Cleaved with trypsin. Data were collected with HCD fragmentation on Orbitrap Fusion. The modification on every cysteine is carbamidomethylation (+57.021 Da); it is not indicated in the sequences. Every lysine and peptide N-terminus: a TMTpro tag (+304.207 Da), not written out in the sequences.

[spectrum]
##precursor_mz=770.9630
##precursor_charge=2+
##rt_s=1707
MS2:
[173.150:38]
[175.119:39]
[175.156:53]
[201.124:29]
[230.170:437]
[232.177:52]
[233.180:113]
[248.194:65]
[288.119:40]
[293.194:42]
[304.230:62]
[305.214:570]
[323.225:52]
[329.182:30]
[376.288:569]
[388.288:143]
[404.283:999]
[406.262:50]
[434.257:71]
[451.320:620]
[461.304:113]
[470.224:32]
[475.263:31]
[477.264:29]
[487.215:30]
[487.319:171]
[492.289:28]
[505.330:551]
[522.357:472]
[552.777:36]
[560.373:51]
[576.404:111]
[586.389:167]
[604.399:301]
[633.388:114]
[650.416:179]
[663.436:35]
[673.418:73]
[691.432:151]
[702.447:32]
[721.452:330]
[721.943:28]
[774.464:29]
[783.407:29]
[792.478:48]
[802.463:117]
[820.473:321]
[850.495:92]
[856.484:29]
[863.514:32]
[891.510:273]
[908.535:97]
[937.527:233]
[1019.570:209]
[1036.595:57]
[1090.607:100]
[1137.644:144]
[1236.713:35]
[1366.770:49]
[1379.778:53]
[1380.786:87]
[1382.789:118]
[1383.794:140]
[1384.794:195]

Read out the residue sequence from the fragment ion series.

In neutral form, the 2+ precursor at m/z 770.9630 has a mass of 1539.911 Da.

Reading the y ions from the C-terminus, with water plus a proton (19.018) as the start:
y1 451.320: +432.302 = K(+304.21)
y2 522.357: +71.037 = A
y3 650.416: +128.059 = Q
y4 721.452: +71.036 = A
y5 850.495: +129.043 = E
y6 937.527: +87.032 = S
y7 1036.595: +99.068 = V
y8 1137.644: +101.049 = T
MH+ - last y ion: 403.27 = V with the terminal +304.21

b series from the N-terminal end, starting value H+ (1.007):
b1 404.283: +403.276 = V with the terminal +304.21
b2 505.330: +101.047 = T
b3 604.399: +99.069 = V
b4 691.432: +87.033 = S
b5 820.473: +129.041 = E
b6 891.510: +71.037 = A
b7 1019.570: +128.060 = Q
b8 1090.607: +71.037 = A
From the last b ion to the whole peptide (MH+ - H2O): 432.30 = K(+304.21)

The peptide comes out as VTVSEAQAK, calculated mass 1539.912 Da.

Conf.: 99%
Peak annotations:
mz,ion
201.124,int. TV
288.119,int. SEA
305.214,intact tag
376.288,a1
404.283,b1
451.320,y1
487.319,b2-H2O
505.330,b2
522.357,y2
576.404,a3
586.389,b3-H2O
604.399,b3
633.388,y3-NH3
650.416,y3
663.436,a4
673.418,b4-H2O
691.432,b4
721.452,y4
792.478,a5
802.463,b5-H2O
820.473,b5
850.495,y5
863.514,a6
891.510,b6
937.527,y6
1019.570,b7
1036.595,y7
1090.607,b8
1137.644,y8